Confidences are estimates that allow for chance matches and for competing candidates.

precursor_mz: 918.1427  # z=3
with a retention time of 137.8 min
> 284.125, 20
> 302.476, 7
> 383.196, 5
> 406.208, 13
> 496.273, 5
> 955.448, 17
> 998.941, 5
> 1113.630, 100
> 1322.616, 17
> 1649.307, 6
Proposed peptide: APGDTVEDAVANLSWLPGEVILVGSSR, 60% / other, 40%
Measured neutral mass: 2751.406 Da
Peak annotations: [(284.125, "internal-PGE"), (406.208, "y4"), (496.273, "internal-PGEVI"), (955.448, "b10"), (1113.630, "y11"), (1322.616, "b14-H2O")]

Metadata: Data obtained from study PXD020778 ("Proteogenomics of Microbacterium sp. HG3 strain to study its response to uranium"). Sample: Microbacterium sp. Sample details: strain: HG3. Proteolysis was carried out with trypsin. Mass spectrometer used: Q Exactive HF.